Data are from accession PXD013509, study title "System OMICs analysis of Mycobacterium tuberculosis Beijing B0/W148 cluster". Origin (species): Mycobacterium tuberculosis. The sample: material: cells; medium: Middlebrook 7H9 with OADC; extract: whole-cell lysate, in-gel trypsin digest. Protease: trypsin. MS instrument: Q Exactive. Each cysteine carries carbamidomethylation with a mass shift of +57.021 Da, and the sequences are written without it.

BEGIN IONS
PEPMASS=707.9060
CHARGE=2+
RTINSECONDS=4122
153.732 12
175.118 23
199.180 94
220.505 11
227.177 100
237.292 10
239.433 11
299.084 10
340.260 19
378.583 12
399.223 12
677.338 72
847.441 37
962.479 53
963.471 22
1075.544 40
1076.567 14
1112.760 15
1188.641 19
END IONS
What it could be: {"ILLLDGLPNYQR": 0.99}
Modifications: none | Elemental formula: C65H107N17O18 | Error: -0.4 ppm | Explained intensity: 80% | Protein match: Bacterioferritin BfrA (bfr, P9WPQ9) | Location: 62-73 | Measured neutral mass: 1413.797 Da | Stretches of unproven order: G6-L7, P8-Q11
Assigned peaks:
  175.12 y1
  199.18 a2
  227.18 b2
  340.26 b3
  399.22 int LLDG
  677.34 y5
  847.44 y7
  962.48 y8
  1075.54 y9
  1188.64 y10